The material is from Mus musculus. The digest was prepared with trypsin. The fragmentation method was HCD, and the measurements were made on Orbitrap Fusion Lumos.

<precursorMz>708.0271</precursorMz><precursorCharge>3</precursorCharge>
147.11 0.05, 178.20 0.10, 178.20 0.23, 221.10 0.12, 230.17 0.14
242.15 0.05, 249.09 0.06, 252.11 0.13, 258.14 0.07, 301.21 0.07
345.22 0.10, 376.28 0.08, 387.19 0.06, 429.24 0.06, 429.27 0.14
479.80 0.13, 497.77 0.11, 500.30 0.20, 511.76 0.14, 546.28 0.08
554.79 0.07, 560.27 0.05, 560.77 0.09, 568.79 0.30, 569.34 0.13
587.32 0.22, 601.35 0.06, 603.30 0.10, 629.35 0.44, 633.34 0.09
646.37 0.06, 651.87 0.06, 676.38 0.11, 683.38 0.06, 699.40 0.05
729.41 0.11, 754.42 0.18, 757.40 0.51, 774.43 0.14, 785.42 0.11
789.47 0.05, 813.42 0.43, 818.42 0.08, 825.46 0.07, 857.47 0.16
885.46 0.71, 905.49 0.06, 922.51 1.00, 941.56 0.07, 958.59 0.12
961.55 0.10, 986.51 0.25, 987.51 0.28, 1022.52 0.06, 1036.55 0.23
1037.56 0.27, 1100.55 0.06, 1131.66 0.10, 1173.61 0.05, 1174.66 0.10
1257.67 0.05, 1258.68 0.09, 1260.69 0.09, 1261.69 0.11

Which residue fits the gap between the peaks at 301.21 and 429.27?
Observed difference: 128.06. Matching residue: glutamine (Q). Residue mass: 128.06.

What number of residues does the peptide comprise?
The peptide is 17 residues long.

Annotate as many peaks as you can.
m/z 922.51: y9-CH4SO
m/z 885.46: b6
m/z 757.40: b5
m/z 629.35: b4
m/z 568.79: b8²⁺
m/z 987.51: y9 iso1
m/z 1037.56: y10-CH4SO iso1
m/z 986.51: y9
m/z 1036.55: y10-CH4SO
m/z 500.30: b3
m/z 754.42: y7-CH4SO
m/z 857.47: a6
m/z 429.27: b2
m/z 511.76: b7²⁺
m/z 230.17: cleaved tag
m/z 569.34: y5-CH4SO
m/z 729.41: a5
m/z 633.34: y5
m/z 818.42: y7
m/z 301.21: b1
m/z 825.46: y8-CH4SO
m/z 1022.52: b7
m/z 1100.55: y10
m/z 601.35: a4
m/z 683.38: y6-CH4SO
m/z 560.27: b8-NH3²⁺
m/z 1173.61: y11-CH4SO

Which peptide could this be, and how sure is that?
[TMT6plex]-AQAEQQHNPAANPTM[Oxidation]IR
Reliability: very high, 99%
Not ruled out: n/a

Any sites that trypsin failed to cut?
It has none.

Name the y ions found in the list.
y5, y7, y9 and y10.